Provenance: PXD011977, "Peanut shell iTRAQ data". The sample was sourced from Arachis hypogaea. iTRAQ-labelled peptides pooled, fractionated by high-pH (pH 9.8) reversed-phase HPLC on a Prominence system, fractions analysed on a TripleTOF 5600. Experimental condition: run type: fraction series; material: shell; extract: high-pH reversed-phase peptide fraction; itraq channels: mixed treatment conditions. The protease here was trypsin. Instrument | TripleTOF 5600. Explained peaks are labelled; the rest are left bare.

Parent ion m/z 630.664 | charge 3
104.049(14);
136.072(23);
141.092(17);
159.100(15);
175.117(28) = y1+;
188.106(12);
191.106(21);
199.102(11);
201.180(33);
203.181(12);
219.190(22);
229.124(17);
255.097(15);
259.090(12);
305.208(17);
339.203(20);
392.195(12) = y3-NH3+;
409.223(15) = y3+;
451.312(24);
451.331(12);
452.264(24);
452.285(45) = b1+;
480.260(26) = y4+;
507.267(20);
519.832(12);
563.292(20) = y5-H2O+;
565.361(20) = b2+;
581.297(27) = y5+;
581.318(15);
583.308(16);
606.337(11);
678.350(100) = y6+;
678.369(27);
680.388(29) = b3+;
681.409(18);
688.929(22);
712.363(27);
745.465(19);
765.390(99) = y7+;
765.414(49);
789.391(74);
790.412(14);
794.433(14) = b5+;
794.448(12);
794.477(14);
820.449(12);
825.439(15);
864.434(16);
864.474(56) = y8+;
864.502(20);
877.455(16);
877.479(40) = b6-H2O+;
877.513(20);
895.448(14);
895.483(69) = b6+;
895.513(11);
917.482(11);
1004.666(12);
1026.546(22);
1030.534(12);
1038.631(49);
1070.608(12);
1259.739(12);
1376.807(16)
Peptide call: (itraq8)-FIDGGTMVSPTAYAR
Estimated confidence: high, 99%
Mods: an iTRAQ 8-plex tag on the N-terminus